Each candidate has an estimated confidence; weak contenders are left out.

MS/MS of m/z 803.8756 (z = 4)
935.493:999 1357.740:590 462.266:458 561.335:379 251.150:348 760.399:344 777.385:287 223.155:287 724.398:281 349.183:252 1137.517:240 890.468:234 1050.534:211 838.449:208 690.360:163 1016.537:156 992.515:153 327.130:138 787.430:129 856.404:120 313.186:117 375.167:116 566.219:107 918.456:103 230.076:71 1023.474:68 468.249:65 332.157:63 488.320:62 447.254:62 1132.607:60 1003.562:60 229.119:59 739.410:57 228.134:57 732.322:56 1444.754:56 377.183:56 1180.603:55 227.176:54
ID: PSDEHKTDLNPDNLQGGDDLDPNYVLSSR isolated at M+1 - 90%
Mods: none
Explained intensity: 50%
From protein: Creatine kinase B-type (CKB, P12277)
Precursor neutral mass: 3211.473 Da (M+1 peak)
Residues whose order the peaks leave open: P1-H5, K6-L9, P11-N13, L14-D21, S27-R29
Explained peaks:
m/z 228.134: internal LN
m/z 229.119: internal DL
m/z 230.076: internal DN
m/z 327.130: internal NPD
m/z 332.157: y3-NH3
m/z 349.183: y3
m/z 375.167: internal PNY
m/z 377.183: internal NYV
m/z 462.266: y4
m/z 468.249: y8++
m/z 561.335: y5
m/z 566.219: b5
m/z 724.398: y6
m/z 732.322: b13++
m/z 838.449: y7
m/z 935.493: y8
m/z 1023.474: b9
m/z 1137.517: b10

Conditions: The sample under study is from Homo sapiens. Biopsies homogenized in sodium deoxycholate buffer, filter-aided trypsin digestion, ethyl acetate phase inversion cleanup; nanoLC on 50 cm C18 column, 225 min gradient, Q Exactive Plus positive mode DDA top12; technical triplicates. The sample: material: colon mucosa biopsy; clinical group: rheumatoid arthritis, gastrointestinal healthy; method: label-free LC-MS/MS, Q Exactive Plus, positive DDA. Digested with trypsin. Fragmented using HCD.